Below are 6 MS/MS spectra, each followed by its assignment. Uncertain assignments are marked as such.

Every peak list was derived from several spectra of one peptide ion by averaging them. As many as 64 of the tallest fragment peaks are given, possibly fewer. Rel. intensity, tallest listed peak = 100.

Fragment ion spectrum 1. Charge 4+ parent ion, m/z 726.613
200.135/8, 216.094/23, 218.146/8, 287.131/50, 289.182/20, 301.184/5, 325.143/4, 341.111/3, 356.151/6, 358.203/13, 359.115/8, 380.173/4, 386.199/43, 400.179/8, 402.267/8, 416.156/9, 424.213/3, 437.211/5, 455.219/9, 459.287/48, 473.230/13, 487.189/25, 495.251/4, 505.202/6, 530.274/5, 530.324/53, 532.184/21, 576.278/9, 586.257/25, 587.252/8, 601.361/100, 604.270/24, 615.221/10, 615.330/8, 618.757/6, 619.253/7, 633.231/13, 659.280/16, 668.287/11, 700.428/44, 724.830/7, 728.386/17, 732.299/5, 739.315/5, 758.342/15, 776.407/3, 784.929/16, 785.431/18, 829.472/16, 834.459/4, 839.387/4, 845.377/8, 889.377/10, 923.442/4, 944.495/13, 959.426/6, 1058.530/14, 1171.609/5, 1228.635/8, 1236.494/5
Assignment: SGAAVSMPGMMDTVLNLGLNDEVAAGLAAK
Certainty: 99%
Close rivals: none found
Elemental formula: C122H207N33O42S3
Marked peaks: y2 = 218.146, y3 = 289.182, y4 = 402.267, y5 = 459.287, y6 = 530.324, y7 = 601.361, y7^2 = 301.184, y8 = 700.428, y9 = 829.472, y10 = 944.495, y11 = 1058.530, y12 = 1171.609, y13 = 1228.635, y15^2 = 728.386, y16^2 = 784.929, y17^2 = 834.459, b3 = 216.094, b4 = 287.131, b5 = 386.199, b6 = 473.230, b7 = 604.270, b9 = 758.342, b10 = 889.377, b13 = 1236.494, y2-H2O = 200.135, y16-NH3^2 = 776.407, b6-H2O = 455.219, b7-H2O = 586.257, a5 = 358.203, a7 = 576.278, internal-NDE-H2O = 341.111, internal-NDE = 359.115, internal-GLND = 400.179, internal-PGMMD = 532.184, internal-PGMMDT = 633.231, b7-H2O iso1 = 587.252, y16^2 iso1 = 785.431

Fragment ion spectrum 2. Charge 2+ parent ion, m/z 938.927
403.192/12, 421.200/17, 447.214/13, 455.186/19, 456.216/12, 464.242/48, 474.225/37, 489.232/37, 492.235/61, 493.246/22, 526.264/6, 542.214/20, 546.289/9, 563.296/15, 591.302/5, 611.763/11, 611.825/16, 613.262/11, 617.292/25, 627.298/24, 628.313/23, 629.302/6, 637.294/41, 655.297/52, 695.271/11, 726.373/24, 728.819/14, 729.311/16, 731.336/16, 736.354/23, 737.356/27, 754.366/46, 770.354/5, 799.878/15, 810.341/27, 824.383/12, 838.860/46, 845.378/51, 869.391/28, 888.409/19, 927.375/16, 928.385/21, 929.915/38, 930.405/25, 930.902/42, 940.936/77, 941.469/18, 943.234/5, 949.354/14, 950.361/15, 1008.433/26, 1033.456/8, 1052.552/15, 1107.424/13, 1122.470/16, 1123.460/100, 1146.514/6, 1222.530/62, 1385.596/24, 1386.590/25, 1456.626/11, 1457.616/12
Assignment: SLGYAYVN[Deamidated]YNNQGDAAR
Certainty: 99%
Close rivals: none found
Elemental formula: C81H117N23O29
Marked peaks: y5 = 489.232, y6 = 617.292, y7 = 731.336, y8 = 845.378, y9 = 1008.433, y10 = 1123.460, y11 = 1222.530, y11^2 = 611.763, y12 = 1385.596, y13 = 1456.626, y13^2 = 728.819, y14^2 = 810.341, y15^2 = 838.860, b4 = 421.200, b5 = 492.235, b6 = 655.297, b7 = 754.366, b8 = 869.391, b10 = 1146.514, b4-H2O = 403.192, b5-H2O = 474.225, b6-H2O = 637.294, b7-H2O = 736.354, a5 = 464.242, a6 = 627.298, a7 = 726.373, parent-H2O^2 = 929.915, parent-NH3^2 = 930.405, internal-GYAY = 455.186, b5 iso1 = 493.246, y13^2 iso1 = 729.311, parent-NH3^2 iso1 = 930.902, y12 iso1 = 1386.590, y13 iso1 = 1457.616

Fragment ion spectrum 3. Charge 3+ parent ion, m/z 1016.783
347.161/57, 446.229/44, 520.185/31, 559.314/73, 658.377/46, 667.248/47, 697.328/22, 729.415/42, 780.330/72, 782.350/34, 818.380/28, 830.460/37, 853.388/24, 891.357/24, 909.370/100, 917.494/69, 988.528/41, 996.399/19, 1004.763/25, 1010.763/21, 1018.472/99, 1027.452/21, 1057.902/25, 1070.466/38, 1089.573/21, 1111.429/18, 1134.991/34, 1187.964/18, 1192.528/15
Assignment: STDSEFLESDSSQNQC[Carbamidomethyl]GSTASTAVLVGDR
Certainty: 99%
Close rivals: none found
Elemental formula: C121H194N36O54S
Marked peaks: y3 = 347.161, y4 = 446.229, y5 = 559.314, y6 = 658.377, y7 = 729.415, y8 = 830.460, y9 = 917.494, y10 = 988.528, y11 = 1089.573, y14^2 = 697.328, y16^2 = 818.380, y21^2 = 1070.466, y22^2 = 1134.991, b5 = 520.185, b6 = 667.248, b7 = 780.330, b8 = 909.370, b9 = 996.399, b10 = 1111.429, b8-H2O = 891.357, parent-H2O^3 = 1010.763

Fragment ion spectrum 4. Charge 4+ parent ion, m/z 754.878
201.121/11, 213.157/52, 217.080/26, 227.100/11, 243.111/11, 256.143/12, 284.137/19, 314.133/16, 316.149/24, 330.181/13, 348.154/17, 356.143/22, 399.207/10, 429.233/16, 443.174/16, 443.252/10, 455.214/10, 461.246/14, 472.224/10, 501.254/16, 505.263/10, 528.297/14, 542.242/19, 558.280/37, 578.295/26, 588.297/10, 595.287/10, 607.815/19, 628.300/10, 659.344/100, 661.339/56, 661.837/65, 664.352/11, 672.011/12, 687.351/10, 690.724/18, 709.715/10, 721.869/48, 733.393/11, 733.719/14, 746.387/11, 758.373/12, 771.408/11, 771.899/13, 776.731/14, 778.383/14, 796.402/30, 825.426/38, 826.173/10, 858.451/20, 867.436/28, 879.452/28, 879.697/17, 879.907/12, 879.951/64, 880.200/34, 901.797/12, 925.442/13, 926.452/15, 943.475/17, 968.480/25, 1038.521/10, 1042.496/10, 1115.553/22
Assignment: SPEEVFEALKN[Deamidated]Q[Deamidated]TVDLVFTAHPTQSAR
Certainty: 99%
Close rivals: none found
Elemental formula: C133H206N34O46
Marked peaks: y4 = 461.246, y6 = 659.344, y6^2 = 330.181, y7 = 796.402, y8 = 867.436, y9 = 968.480, y10 = 1115.553, y10^2 = 558.280, y11^2 = 607.815, y12^2 = 664.352, y13^2 = 721.869, y14^2 = 771.408, y20^3 = 733.719, y21^3 = 776.731, y24^3 = 901.797, b3 = 314.133, b4 = 443.174, b5 = 542.242, y7-H2O = 778.383, internal-TVD = 316.149, internal-FEA = 348.154, internal-PEE = 356.143, internal-TVDL = 429.233, internal-PEEV = 455.214, y14^2 iso1 = 771.899

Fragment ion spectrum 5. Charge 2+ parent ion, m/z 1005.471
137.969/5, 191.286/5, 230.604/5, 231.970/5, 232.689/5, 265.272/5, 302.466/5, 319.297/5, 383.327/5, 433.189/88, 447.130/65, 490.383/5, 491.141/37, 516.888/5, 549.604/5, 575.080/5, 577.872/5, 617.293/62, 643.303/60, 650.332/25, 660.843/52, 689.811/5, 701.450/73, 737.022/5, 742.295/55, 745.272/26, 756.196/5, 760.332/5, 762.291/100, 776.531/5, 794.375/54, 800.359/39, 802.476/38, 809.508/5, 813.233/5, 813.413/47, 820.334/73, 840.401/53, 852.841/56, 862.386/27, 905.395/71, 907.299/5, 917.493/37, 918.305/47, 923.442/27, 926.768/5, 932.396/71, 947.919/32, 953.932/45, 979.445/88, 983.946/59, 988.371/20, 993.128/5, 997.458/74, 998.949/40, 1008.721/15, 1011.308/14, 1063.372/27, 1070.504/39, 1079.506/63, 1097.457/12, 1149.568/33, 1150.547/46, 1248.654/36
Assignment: SLMDDEAVAVGGANHSHATK
Certainty: 90%
Close rivals: none found
Elemental formula: C82H132N26O31S
Marked peaks: y7 = 794.375, y10 = 979.445, y12 = 1149.568, y13 = 1248.654, y18^2 = 905.395, b7 = 762.291, b9 = 932.396, b11-H2O = 1070.504, b19-H2O^2 = 923.442, internal-HSHA = 433.189, internal-MDDE = 491.141

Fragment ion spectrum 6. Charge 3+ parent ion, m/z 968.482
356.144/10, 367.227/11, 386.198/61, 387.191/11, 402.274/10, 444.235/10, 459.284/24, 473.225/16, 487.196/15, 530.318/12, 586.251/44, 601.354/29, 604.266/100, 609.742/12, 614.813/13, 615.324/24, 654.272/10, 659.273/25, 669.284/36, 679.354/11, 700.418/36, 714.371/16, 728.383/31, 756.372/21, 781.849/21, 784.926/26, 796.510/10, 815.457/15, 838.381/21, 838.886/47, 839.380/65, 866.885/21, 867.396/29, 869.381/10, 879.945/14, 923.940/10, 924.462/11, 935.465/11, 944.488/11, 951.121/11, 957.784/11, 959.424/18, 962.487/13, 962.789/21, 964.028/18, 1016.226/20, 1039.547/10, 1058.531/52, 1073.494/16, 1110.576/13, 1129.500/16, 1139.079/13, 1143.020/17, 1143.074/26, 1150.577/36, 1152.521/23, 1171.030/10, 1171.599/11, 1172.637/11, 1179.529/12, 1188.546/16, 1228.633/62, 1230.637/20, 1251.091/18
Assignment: SGAAVSMPGMMDTVLNLGLNDEVAAGLAAK
Certainty: 80%
Close rivals: SGAAVSMPGMMDTVLNLGLNDQ[Deamidated]VAAGLAAK - 10%
Marked peaks under the best match: y4 = 402.274, y5 = 459.284, y6 = 530.318, y7 = 601.354, y8 = 700.418, y10 = 944.488, y11 = 1058.531, y12 = 1171.599, y13 = 1228.633, y13^2 = 614.813, y15^2 = 728.383, y16^2 = 784.926, y23^2 = 1150.577, b5 = 386.198, b6 = 473.225, b7 = 604.266, y25-NH3^2 = 1251.091, b7-H2O = 586.251, parent-H2O^3 = 962.487, parent-NH3^3 = 962.789

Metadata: organism=Zea mays. MS2 fragmentation method: CID.